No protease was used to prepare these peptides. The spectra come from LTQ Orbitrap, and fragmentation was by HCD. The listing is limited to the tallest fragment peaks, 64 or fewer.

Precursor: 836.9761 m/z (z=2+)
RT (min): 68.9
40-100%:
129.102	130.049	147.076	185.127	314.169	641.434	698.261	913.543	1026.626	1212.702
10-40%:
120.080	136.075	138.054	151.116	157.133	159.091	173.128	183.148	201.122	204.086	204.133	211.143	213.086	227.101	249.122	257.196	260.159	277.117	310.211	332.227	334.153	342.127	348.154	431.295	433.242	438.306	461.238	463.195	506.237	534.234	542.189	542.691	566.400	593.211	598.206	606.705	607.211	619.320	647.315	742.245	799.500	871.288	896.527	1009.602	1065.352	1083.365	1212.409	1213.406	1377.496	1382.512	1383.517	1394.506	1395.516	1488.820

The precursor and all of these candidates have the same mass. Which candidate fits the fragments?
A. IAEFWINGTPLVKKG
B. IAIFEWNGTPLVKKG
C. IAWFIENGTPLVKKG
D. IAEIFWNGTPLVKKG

IAEFWINGTPLVKKG, listed as A.

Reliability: 0.99
Fragment assignments: y2 at 204.133, y3 at 332.227, y4 at 431.295, y6 at 641.434, y8 at 799.500, y9 at 913.543, y10 at 1026.626, y11 at 1212.702, y13 at 1488.820, b2 at 185.127, b3 at 314.169, b4 at 461.238, b5 at 647.315, y10-NH3 at 1009.602, a2 at 157.133, a4 at 433.242, a5 at 619.320, internal-PL-CO at 183.148, internal-PL at 211.143, internal-EF-CO at 249.122, internal-KK at 257.196, internal-EF at 277.117, internal-PLV at 310.211, internal-FW at 334.153, internal-AEF at 348.154, internal-PLVK at 438.306, internal-EFW at 463.195, internal-AEFW at 534.234, internal-PLVKK at 566.400, immonium F at 120.080, immonium W at 159.091